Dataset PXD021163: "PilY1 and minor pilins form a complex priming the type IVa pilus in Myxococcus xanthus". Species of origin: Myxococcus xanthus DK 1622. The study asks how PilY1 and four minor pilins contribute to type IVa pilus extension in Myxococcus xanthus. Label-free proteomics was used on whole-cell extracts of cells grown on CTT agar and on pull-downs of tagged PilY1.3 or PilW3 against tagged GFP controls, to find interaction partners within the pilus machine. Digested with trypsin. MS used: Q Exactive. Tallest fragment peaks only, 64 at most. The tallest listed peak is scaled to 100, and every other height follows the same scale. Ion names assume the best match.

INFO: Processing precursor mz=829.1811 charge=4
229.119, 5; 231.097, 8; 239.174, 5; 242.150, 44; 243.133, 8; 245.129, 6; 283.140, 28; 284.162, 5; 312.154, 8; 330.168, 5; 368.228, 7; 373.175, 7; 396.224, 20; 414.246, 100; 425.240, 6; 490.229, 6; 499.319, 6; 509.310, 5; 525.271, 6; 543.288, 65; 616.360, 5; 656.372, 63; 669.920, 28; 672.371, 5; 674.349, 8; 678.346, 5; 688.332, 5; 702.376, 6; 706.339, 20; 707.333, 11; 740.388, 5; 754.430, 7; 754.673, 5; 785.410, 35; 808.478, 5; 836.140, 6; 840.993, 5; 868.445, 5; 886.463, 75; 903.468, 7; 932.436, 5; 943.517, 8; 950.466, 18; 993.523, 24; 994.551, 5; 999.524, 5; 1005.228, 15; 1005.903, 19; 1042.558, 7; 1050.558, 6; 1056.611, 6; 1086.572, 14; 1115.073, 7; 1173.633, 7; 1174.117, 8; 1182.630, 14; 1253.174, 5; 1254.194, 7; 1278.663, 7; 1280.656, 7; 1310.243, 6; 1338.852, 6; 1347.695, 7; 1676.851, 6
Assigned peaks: {"414.246": "y4+", "656.372": "y6+ +LE", "785.410": "y7+ +E", "886.463": "y8+ +T", "1086.572": "y10+ +SL", "1182.630": "y22++", "543.288": "b6+", "706.339": "b7+ +Y", "950.466": "b9+ +PF", "868.445": "y8-H2O+", "1173.633": "y22-H2O++", "1174.117": "y22-NH3++", "525.271": "b6-H2O+", "688.332": "b7-H2O+", "932.436": "b9-H2O+", "678.346": "a7+", "231.097": "int(TE)", "242.150": "int(ALG)", "243.133": "int(IE)", "245.129": "int(PF)", "312.154": "int(IES-H2O)", "330.168": "int(IES)", "373.175": "int(LGSD)"}
Rank 1: VALGSDYPFPLGEDRPGTLIESLTELEPAAR (90%)
PTMs: none
Monoisotopic mass: 3312.6878 Da
Error: +2.3 ppm
Share of listed intensity explained: 60%
Bonds covered: 8 of 30
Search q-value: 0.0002
Source protein: 2-amino-3-carboxymuconate-6-semialdehyde decarboxylase (MXAN_0918, Q1DDU4)
Position in protein: 287-317
Protein's organism: Myxococcus xanthus